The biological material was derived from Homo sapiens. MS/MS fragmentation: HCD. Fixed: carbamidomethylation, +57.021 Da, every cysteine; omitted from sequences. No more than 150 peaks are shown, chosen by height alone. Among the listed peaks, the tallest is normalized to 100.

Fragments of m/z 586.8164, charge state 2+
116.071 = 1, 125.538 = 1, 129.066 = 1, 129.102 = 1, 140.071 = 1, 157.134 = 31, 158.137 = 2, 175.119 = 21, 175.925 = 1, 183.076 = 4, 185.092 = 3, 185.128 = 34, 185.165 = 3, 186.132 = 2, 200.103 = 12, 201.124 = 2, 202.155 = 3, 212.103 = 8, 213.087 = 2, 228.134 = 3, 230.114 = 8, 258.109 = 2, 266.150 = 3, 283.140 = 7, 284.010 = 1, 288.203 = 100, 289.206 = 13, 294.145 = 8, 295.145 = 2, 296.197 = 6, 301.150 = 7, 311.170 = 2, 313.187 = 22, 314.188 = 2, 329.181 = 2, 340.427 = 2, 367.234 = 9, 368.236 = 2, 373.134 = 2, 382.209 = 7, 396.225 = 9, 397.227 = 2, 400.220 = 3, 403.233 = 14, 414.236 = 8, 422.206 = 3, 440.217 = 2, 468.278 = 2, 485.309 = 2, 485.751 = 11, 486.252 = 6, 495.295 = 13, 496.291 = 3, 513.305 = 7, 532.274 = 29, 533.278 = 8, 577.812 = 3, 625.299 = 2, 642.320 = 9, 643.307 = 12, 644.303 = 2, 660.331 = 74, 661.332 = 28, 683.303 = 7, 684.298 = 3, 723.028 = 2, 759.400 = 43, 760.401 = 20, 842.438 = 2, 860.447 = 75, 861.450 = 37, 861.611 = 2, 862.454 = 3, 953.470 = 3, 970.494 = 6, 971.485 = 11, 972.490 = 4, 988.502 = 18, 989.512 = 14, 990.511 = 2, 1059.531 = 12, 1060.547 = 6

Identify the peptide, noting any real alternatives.
IAQTVQEDLR
How sure: very strong

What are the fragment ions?
157.134 = a(2)+ | 158.137 = a(2)+ iso1 | 175.119 = y(1)+ | 185.128 = b(2)+ | 186.132 = b(2)+ iso1 | 200.103 = int. AQ | 201.124 = int. TV | 212.103 = int. QT-H2O | 228.134 = int. VQ | 230.114 = int. QT | 258.109 = int. QE | 283.140 = int. AQT-H2O | 288.203 = y(2)+ | 289.206 = y(2)+ iso1 | 301.150 = int. AQT | 311.170 = int. QTV-H2O | 313.187 = b(3)+ | 314.188 = b(3)+ iso1 | 329.181 = int. QTV | 373.134 = int. QED | 396.225 = b(4)-H2O+ | 397.227 = b(4)-H2O+ iso1 | 400.220 = int. AQTV | 403.233 = y(3)+ | 414.236 = b(4)+ | 485.309 = a(5)+ | 485.751 = y(8)-H2O++ | 486.252 = y(8)-H2O++ iso1 | 495.295 = b(5)-H2O+ | 513.305 = b(5)+ | 532.274 = y(4)+ | 533.278 = y(4)+ iso1 | 577.812 = p-H2O++ | 642.320 = y(5)-H2O+ | 643.307 = y(5)-NH3+ | 660.331 = y(5)+ | 661.332 = y(5)+ iso1 | 759.400 = y(6)+ | 760.401 = y(6)+ iso1 | 842.438 = y(7)-H2O+ | 860.447 = y(7)+ | 861.450 = y(7)+ iso1 | 862.454 = y(7)+ iso2 | 970.494 = y(8)-H2O+ | 971.485 = y(8)-NH3+ | 972.490 = y(8)-NH3+ iso1 | 988.502 = y(8)+ | 989.512 = y(8)+ iso1 | 990.511 = y(8)+ iso2

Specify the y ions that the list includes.
y1, y2, y3, y4, y5, y6, y7 and y8.

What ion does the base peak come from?
m/z: 288.203 | Ion: y(2)+ | Description: the last 2 residues (LR), charge 1+